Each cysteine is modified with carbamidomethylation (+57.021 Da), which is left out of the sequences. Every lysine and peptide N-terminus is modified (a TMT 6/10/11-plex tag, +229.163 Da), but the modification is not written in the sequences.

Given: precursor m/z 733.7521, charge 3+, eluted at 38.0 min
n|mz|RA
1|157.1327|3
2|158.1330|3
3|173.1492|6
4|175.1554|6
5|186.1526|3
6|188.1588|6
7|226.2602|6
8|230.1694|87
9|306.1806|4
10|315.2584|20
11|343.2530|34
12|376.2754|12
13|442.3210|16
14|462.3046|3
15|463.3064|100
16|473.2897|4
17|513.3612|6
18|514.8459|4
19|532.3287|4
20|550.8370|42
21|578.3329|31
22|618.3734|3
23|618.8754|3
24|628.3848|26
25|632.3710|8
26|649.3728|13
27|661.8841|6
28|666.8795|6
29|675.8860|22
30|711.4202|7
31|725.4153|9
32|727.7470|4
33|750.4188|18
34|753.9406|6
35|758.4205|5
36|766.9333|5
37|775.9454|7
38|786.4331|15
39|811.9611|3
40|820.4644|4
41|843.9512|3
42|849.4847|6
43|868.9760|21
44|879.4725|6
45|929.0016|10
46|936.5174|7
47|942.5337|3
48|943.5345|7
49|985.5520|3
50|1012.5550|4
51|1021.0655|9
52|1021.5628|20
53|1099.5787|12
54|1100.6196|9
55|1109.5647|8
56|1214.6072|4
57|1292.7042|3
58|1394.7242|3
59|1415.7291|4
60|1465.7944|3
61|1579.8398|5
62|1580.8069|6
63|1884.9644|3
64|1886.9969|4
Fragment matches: 463.3064 = y(2), 230.1694 = tag ion, 550.8370 = b(6)++, 343.2530 = b(1), 578.3329 = y(3), 628.3848 = b(4), 675.8860 = b(8)++, 868.9760 = b(12)++, 315.2584 = a(1), 750.4188 = y(5), 442.3210 = b(2), 786.4331 = y(10)++, 649.3728 = y(4), 1099.5787 = y(8), 376.2754 = y(1), 929.0016 = y(13)++, 725.4153 = b(9)++, 632.3710 = b(7)++, 936.5174 = y(7), 775.9454 = b(10)++, 513.3612 = b(3), 879.4725 = y(12)++, 849.4847 = y(6), 666.8795 = b(8)-H2O++, 766.9333 = b(10)-H2O++, 727.7470 = precursor-H2O+++, 1214.6072 = y(9), 473.2897 = DK internal, 843.9512 = y(11)++
Shortlist:
- IVADKDYSVTAN[Deamidated]SK - 0.99
Mods: deamidation on N12
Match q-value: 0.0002
Organism: Homo sapiens
Neutral mass: 2198.234 Da
Order taken from the database: none

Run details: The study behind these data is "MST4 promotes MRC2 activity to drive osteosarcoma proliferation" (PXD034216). Sampled organism(s): Homo sapiens. Recorded for this sample: strain: SaOS-2; material: osteosarcoma cells; tmt mix: MST4 overexpression and empty vector control, three replicates each. Enzyme: trypsin. Fragment spectra were generated by HCD and measured on Orbitrap Fusion.